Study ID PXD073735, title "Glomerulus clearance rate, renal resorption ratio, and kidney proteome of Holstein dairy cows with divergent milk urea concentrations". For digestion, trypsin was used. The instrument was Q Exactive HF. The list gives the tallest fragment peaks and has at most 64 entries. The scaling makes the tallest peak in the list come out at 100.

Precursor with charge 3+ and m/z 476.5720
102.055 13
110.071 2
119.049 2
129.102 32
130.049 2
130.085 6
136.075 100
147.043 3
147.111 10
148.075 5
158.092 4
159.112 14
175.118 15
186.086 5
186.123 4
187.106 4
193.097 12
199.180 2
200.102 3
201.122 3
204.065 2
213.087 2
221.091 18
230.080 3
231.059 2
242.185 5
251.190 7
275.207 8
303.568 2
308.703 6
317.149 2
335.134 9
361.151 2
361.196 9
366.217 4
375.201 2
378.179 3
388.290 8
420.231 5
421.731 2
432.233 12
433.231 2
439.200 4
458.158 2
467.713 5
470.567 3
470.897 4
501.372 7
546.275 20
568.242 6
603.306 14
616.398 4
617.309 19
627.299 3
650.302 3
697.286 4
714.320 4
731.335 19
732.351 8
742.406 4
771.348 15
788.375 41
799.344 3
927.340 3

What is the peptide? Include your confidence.
KYM(+15.99)EEN(+0.98)DLLKK (confident, 99%)

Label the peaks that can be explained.
102.055 is E immonium, 129.102 is y1-H2O, 130.085 is y1-NH3, 136.075 is Y immonium, 147.111 is y1, 251.190 is y4 2+, 275.207 is y2, 308.703 is y5 2+, 366.217 is y6 2+, 375.201 is b3-CH4SO, 388.290 is y3, 421.731 is y7-H2O 2+, 439.200 is b3, 470.567 is prec-H2O 3+, 470.897 is prec-NH3 3+, 501.372 is y4, 568.242 is b4, 616.398 is y5, 650.302 is y10 2+, 697.286 is b5, 927.340 is b7

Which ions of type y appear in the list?
y1, y2, y3, y4, y5, y6 and y10.

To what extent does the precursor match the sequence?
Taking 476.5744 as the calculated m/z, the error equals -5.0 ppm.